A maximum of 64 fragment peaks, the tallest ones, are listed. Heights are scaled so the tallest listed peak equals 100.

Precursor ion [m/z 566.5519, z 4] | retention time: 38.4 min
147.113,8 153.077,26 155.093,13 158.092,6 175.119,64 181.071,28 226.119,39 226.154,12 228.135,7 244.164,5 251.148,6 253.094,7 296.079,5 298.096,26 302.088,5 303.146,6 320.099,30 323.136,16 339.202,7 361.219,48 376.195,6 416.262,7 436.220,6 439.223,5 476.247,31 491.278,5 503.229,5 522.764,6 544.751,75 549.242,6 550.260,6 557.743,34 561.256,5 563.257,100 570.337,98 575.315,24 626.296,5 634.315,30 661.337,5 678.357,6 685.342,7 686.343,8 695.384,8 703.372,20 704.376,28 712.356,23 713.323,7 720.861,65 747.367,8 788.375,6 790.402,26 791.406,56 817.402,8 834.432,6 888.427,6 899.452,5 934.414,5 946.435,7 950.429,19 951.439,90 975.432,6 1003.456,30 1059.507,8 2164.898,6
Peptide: KPQLNNKPQRPSQNGC[Carbamidomethyl]QIR
Certainty: probable
Molecular formula: C93H159N35O29S
Precursor error: +0.9 ppm
Backbone bonds with an ion: 8 of 18
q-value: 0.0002
Taxon: Homo sapiens
Neutral mass: 2262.178 Da
Peaks accounted for:
175.12 y1
416.26 y3
747.37 y6
1059.51 y9
720.86 y12^2
712.36 y18^3
226.15 b2
695.38 b6
158.09 y1-NH3
678.36 b6-NH3

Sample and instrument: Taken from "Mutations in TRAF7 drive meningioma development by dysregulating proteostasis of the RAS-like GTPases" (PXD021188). Sample from Homo sapiens. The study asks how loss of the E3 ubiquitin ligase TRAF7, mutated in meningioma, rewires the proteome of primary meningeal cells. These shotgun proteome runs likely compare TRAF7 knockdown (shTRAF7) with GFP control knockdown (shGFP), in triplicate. Conditions of this sample: material: primary meningeal cells; extract: tryptic digest, total proteome. The protein sample was treated with trypsin for digestion. Instrument | Q Exactive HF.